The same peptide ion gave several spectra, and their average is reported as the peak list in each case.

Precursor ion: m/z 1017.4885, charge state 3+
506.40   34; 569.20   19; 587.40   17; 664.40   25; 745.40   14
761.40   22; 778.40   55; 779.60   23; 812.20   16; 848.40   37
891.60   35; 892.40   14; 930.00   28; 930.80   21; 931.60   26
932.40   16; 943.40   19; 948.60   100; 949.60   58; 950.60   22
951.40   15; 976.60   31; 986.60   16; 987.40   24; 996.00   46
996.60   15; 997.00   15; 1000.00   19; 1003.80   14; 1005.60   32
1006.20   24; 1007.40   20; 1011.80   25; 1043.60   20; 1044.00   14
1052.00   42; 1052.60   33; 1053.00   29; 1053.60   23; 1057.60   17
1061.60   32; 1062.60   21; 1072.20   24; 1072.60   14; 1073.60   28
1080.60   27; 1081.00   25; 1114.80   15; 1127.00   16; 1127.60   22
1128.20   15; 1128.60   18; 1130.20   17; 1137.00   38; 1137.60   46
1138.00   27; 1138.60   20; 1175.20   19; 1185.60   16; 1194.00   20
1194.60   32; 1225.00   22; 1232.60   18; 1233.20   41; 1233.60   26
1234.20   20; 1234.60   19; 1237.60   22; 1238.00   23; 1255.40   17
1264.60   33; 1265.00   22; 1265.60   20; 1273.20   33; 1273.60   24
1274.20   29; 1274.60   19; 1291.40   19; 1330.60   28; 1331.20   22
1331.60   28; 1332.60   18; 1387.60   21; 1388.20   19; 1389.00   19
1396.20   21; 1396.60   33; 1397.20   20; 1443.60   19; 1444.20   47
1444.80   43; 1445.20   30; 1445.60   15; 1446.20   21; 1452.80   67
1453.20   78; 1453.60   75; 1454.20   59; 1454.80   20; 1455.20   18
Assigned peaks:
506.40 y4
664.40 y6
778.40 y7
891.60 y8
948.60 y9
1061.60 y10
587.40 b5
1052.00 b19++
1080.60 b20++
1137.00 b21++
1237.60 b23++
1273.20 b24++
1396.20 b26++
1452.80 b27++
761.40 y7-NH3 or y14++
931.60 y9-NH3 or y26+++
1011.80 precursor-H2O+++
779.60 y7 isotope
892.40 y8 isotope
949.60 y9 isotope
1062.60 y10 isotope
Matches:
  EEQAEPDGTEEADKIAYLLGLNSADMLK (99%)
Elemental formula: C130H208N32O50S
Monoisotopic mass: 3049.4438 Da
Intensity explained: 27%
Order taken from the database: E1-E5, P6-L18, D25-M26

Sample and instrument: Source organism: Danio rerio. Frag. method: CID. Fragments were measured at unit resolution, so match them within 0.5 m/z.